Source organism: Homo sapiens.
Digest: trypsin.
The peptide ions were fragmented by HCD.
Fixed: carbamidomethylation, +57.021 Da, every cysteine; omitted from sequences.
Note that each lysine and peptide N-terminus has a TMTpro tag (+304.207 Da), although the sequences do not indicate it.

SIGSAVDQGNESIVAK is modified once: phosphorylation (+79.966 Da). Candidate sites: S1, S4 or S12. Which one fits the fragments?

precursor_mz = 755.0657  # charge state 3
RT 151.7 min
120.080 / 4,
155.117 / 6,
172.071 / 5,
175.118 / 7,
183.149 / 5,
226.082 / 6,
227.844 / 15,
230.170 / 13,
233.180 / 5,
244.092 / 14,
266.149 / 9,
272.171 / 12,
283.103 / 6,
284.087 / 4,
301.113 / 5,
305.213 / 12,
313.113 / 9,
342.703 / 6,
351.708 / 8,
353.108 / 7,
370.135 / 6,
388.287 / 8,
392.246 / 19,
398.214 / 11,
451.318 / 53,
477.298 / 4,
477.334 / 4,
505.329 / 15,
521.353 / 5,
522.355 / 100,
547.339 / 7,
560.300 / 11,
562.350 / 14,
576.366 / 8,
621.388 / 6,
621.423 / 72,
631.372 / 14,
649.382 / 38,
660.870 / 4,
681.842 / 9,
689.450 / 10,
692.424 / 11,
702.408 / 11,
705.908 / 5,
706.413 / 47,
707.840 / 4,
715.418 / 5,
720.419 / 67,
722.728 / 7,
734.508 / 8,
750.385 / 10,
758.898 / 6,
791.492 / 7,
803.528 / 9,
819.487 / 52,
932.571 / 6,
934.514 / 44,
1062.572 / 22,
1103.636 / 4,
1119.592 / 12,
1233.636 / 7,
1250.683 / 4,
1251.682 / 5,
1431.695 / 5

The position is S12, as in SIGSAVDQGNES(ph)IVAK. Placement on S12 fits b5 at 720.419, b6 at 819.487 and b7 at 934.514; placement on S4 does not. Looking at b5 at 720.419, b6 at 819.487 and b7 at 934.514, the match is with S12, not with S1.

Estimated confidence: 99%
Fragment annotation: 172.07: int GN; 244.09: int DQ; 301.11: int DQG; 305.21: intact tag; 392.25: b1; 451.32: y1; 477.33: a2; 505.33: b2; 522.36: y2; 562.35: b3; 621.39: a4; 621.42: y3; 631.37: b4-H2O; 649.38: b4; 692.42: a5; 702.41: b5-H2O; 720.42: b5; 734.51: y4; 791.49: a6; 803.53: y5-H3PO4; 819.49: b6; 932.57: y6-H3PO4; 934.51: b7; 1062.57: b8; 1103.64: y8-H3PO4; 1119.59: b9; 1233.64: b10; 1431.70: b12-H3PO4